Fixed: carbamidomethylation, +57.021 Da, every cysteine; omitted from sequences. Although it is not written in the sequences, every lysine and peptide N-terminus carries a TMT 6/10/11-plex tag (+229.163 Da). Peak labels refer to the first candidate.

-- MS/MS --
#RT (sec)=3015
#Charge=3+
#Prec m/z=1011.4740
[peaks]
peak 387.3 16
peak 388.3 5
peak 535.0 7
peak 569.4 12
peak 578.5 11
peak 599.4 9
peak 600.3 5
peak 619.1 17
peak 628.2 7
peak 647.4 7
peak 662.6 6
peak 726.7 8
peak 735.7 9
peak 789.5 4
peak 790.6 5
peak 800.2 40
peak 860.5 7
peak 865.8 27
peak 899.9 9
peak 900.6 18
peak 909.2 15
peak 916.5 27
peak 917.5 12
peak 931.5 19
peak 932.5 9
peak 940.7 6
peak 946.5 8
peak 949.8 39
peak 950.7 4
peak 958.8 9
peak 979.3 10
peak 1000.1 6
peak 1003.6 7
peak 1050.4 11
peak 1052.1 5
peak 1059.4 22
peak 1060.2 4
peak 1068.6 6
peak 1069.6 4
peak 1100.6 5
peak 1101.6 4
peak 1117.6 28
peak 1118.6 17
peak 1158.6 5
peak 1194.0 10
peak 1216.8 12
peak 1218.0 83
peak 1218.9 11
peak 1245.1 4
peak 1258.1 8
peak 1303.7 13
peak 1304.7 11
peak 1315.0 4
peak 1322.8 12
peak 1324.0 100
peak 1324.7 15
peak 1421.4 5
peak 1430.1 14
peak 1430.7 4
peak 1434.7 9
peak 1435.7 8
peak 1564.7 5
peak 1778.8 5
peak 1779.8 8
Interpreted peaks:
y5: 647.4
y8 +PTA: 916.5
y9 +S: 1003.6
y10 +N: 1117.6
y11 +V: 1216.8
y12 +S: 1303.7
y13 +M: 1434.7
y16 +SQE: 1778.8
b5: 789.5
b6 +A: 860.5
b7 +A: 931.5
b8 +H: 1068.6
b8++: 535.0
b9++ +S: 578.5
b10++ +V: 628.2
b12++ +SQ: 735.7
b13++ +E: 800.2
b14++ +M: 865.8
b15++ +S: 909.2
b16++ +V: 958.8
b18++ +NS: 1059.4
b21++ +PTA: 1194.0
b25++: 1430.1
y10-NH3: 1100.6
b16-H2O++: 949.8
y8 isotope: 917.5
b7 isotope: 932.5
b8 isotope: 1069.6
y10-NH3 isotope: 1101.6
y10 isotope: 1118.6
y12 isotope: 1304.7
y13 isotope: 1435.7
Leading candidate: AETEEAAHSVSQEMSVNSPTAQESQR - 99%
PTMs: only the fixed ones
Chemical formula: C119[13C]4H199N36[15N]O50S
Calculated mass: 3031.3992 Da
Precursor mass error: +0.3 ppm
Cleavages seen: 15 of 25
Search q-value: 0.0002
Taxon: Homo sapiens
Neutral mass: 3031.400 Da
Order taken from the database: A1-E5, S11-Q12, P19-A21, Q22-Q25

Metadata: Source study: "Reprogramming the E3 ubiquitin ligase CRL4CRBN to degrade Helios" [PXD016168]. The sample is from Homo sapiens. Sample conditions: run type: fraction series; strain: Jurkat; material: cells; health: T-cell acute lymphoblastic leukemia cell line; time: 4 hours; tmt channels: vehicle (DMSO) x3, ALV1 1 µM, ALV2 1 µM; fraction: 23. Proteolytic enzyme: trypsin. Peptides were fragmented with CID and the spectra were recorded on Orbitrap Fusion Lumos. The fragment scans are low resolution (about ±0.5 m/z).